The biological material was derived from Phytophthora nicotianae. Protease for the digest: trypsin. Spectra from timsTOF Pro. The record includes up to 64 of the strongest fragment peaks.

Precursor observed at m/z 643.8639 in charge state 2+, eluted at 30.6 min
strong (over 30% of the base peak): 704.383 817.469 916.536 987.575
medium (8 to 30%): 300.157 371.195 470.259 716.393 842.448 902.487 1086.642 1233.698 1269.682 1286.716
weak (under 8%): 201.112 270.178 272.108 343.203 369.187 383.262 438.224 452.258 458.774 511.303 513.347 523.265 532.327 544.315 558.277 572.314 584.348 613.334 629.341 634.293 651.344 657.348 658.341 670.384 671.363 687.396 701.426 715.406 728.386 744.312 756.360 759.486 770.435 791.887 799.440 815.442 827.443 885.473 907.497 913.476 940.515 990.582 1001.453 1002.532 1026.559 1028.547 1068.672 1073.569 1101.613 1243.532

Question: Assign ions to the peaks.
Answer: 704.38 (y6+); 817.47 (y7+); 916.54 (y8+); 458.77 (y8++); 987.58 (y9+); 1086.64 (y10+); 300.16 (b3+); 371.20 (b4+); 470.26 (b5+); 670.38 (b7+); 452.26 (b5-H2O+); 1286.72 (prec+)

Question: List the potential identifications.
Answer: AEVAVISDELIK (0.99)

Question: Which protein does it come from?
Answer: Dynein regulatory complex subunit 3 (L917_15596, W2KJ84), residues 9 to 20 (other genes whose proteins hold it: 3).

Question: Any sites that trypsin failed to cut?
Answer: Missed cleavages: none.